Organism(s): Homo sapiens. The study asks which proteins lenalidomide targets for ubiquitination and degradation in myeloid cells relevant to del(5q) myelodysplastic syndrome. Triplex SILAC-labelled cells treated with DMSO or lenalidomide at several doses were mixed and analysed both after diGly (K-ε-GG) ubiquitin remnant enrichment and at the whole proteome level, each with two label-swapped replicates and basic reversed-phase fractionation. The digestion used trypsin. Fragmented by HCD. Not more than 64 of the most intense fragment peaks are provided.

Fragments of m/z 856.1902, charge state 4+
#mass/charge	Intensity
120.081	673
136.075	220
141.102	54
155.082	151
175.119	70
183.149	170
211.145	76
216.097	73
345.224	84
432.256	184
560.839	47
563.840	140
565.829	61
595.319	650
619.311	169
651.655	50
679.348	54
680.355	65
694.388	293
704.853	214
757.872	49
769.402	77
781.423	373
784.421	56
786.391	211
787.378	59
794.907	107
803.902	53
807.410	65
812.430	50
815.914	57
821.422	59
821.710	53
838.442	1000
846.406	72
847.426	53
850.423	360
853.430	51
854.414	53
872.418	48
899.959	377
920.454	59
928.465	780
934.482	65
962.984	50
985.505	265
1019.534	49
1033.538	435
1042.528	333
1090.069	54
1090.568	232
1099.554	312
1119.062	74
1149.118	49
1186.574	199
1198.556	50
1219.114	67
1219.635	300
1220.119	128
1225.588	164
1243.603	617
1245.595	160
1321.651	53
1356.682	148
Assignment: LAPGKEKEPLESQ[+0.9840]YQVGPLLGSGGFGSVYSGIR (confidence 0.80); alternatively LAPGKEKEPLESQYQ[+0.9840]VGPLLGSGGFGSVYSGIR (confidence 0.10)
Protein: Serine/threonine-protein kinase pim-1 (PIM1, P11309)
Protein positions: 25-57
Species: Homo sapiens
Observed mass: 3420.732 Da
Annotation (best match): y1+ 175.12, y3+ 345.22, y4+ 432.26, y5+ 595.32, y6+ 694.39, y7+ 781.42, y8+ 838.44, y9+ 985.51, y10+ 1042.53, y11+ 1099.55, y12+ 1186.57, y13+ 1243.60, y14+ 1356.68, y17++ 812.43, b14++ 786.39, b15++ 850.42, b16++ 899.96, b17++ 928.47, b17+++ 619.31, b19++ 1033.54, b20++ 1090.07, b24++ 1219.11, y8-NH3+ 821.42, y13-H2O+ 1225.59, y17-NH3++ 803.90, PG internal 155.08, PL-CO internal 183.15, PL internal 211.15, F immonium 120.08, Y immonium 136.08